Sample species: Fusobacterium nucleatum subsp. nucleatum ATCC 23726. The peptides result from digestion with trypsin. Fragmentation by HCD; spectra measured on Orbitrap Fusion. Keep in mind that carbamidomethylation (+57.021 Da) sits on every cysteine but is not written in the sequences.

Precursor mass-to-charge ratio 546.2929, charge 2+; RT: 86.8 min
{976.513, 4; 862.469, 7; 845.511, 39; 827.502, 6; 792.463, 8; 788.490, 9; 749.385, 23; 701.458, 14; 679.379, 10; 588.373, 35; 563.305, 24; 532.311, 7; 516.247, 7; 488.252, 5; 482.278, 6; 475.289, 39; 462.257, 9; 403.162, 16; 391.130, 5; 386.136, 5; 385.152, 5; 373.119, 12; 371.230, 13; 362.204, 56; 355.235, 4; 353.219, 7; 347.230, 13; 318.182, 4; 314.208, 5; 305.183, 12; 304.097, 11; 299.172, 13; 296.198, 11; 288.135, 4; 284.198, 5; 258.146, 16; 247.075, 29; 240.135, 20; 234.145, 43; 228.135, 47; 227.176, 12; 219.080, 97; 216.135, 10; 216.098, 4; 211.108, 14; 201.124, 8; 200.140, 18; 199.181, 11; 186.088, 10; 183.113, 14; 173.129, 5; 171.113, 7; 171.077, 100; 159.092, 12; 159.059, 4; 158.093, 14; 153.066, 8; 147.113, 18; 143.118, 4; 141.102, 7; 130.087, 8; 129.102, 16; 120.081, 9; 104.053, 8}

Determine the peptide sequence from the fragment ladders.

The neutral mass of the precursor (m/z 546.2929, 2+) is 1090.571 Da.

From the C-terminus, the y series, with water plus one proton (19.018) as its origin:
y1 147.113: +128.095 = K
y2 234.145: +87.032 = S
y3 305.183: +71.038 = A
y4 362.204: +57.021 = G
y5 475.289: +113.085 = L/I
y6 588.373: +113.084 = L/I
y7 701.458: +113.085 = L/I
y8 788.490: +87.032 = S
y9 845.511: +57.021 = G
From the last y ion to the whole peptide (MH+): 246.07 = a gap (could be D + M, in either order)

The b series goes from the N-terminus, and its starting value is a proton (1.007):
b2 247.075: +246.068 = a gap (could be D + M, in either order)
b3 304.097: +57.022 = G
b4 391.130: +87.033 = S

Reading, N- to C-terminus: {246.068}GSLLLGASK (unresolved stretches are given as masses). L stands for leucine or isoleucine, which have the same mass.

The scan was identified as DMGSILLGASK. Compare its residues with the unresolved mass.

246.068 Da is DM, whose residues add up to 246.067.
Whole peptide: calculated 1090.569 Da, measured 1090.571.

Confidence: 99%
Ions assigned: Imm-M 104.053; y1-H2O 129.102; y1-NH3 130.087; internal LG-CO 143.118; y1 147.113; internal LG 171.113; internal SI-CO 173.129; internal SI-H2O 183.113; internal IL-CO 199.181; internal SI 201.124; internal GAS 216.098; y2-H2O 216.135; a2 219.080; internal IL 227.176; y2 234.145; internal GSI-H2O 240.135; b2 247.075; internal GSI 258.146; internal LLG 284.198; internal SIL-H2O 296.198; b3 304.097; y3 305.183; internal SIL 314.208; internal LLGA 355.235; y4 362.204; internal GSIL 371.230; b4-H2O 373.119; b4 391.130; y5 475.289; y6 588.373; y7 701.458; y8 788.490; y9-H2O 827.502; y9 845.511
Likely also present: INIWTDISK [z=2] - b2 228.135; y3 347.230; y4 462.257; y5 563.305; y6 749.385; y7 862.469; y8 976.513